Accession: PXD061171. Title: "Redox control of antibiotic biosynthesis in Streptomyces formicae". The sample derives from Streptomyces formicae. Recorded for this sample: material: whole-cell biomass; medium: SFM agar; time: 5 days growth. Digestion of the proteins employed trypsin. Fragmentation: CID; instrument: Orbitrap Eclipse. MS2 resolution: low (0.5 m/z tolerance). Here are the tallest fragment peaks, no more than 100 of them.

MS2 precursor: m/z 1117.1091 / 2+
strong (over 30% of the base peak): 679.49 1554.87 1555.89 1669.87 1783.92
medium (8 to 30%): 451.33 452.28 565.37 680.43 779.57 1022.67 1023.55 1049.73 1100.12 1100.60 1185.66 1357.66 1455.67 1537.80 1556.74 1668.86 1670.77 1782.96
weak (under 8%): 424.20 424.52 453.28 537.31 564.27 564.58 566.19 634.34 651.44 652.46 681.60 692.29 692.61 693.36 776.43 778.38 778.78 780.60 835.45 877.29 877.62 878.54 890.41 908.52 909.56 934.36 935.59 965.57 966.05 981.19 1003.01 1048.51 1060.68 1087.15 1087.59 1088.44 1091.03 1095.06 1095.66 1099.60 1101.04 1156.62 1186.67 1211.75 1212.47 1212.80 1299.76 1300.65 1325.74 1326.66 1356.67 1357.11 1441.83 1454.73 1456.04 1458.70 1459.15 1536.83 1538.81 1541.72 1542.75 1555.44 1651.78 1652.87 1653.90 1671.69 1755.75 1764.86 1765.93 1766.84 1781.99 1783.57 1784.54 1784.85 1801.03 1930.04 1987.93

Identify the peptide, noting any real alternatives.
[+304.2071]-FLNPTGNYNESQIK[+304.2071] [99%]

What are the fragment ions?
451.33 (y(1)+), 564.58 (y(2)+), 692.61 (y(3)+), 779.57 (y(4)+), 908.52 (y(5)+), 1022.67 (y(6)+), 1185.66 (y(7)+), 1299.76 (y(8)+), 1356.67 (y(9)+), 1554.87 (y(11)+), 1668.86 (y(12)+), 565.37 (b(2)+), 679.49 (b(3)+), 776.43 (b(4)+), 877.62 (b(5)+), 1048.51 (b(7)+), 1211.75 (b(8)+), 1325.74 (b(9)+), 1454.73 (b(10)+), 1541.72 (b(11)+), 1669.87 (b(12)+), 1782.96 (b(13)+), 1536.83 (y(11)-H2O+), 1537.80 (y(11)-NH3+), 1652.87 (b(12)-NH3+), 1765.93 (b(13)-NH3+), 651.44 (a(3)+), 566.19 (b(2)+ iso1), 680.43 (b(3)+ iso1), 780.60 (y(4)+ iso1), 1186.67 (y(7)+ iso1), 1300.65 (y(8)+ iso1), 1538.81 (y(11)-NH3+ iso1), 1653.90 (b(12)-NH3+ iso1), 1670.77 (b(12)+ iso1), 1766.84 (b(13)-NH3+ iso1)